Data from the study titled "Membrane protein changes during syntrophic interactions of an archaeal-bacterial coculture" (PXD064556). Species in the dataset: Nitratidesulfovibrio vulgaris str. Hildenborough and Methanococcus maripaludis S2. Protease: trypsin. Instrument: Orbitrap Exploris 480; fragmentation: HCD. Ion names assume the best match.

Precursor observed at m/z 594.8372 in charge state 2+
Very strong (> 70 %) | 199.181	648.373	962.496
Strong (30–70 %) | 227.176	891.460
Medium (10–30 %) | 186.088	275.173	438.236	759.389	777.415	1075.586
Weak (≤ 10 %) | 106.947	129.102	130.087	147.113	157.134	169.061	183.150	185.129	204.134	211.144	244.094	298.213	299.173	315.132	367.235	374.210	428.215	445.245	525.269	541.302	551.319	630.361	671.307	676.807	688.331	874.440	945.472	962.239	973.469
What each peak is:
y1-H2O: 129.102
y1-NH3: 130.087
y1: 147.113
int(LA-CO): 157.134
int(PI-CO): 183.150
int(LA): 185.129
int(AN): 186.088
a2: 199.181
y2: 204.134
int(PI): 211.144
b2: 227.176
int(NE): 244.094
y3: 275.173
b3: 298.213
int(LAN): 299.173
int(ANE): 315.132
int(PIY): 374.210
int(LANE): 428.215
y4: 438.236
int(PIYA): 445.245
b5: 541.302
y5: 551.319
y6: 648.373
y7: 777.415
y8-NH3: 874.440
y8: 891.460
y9-NH3: 945.472
y9: 962.496
y10: 1075.586
Best candidate: ILANEPIYAGK 99%
Calculated monoisotopic mass: 1187.6550 Da | Mass error: +4.1 ppm | Protein match: Phosphoribosylaminoimidazole-succinocarboxamide synthase (purC, Q6LZT3) | Organism: Methanococcus maripaludis | Measured neutral mass: 1187.660 Da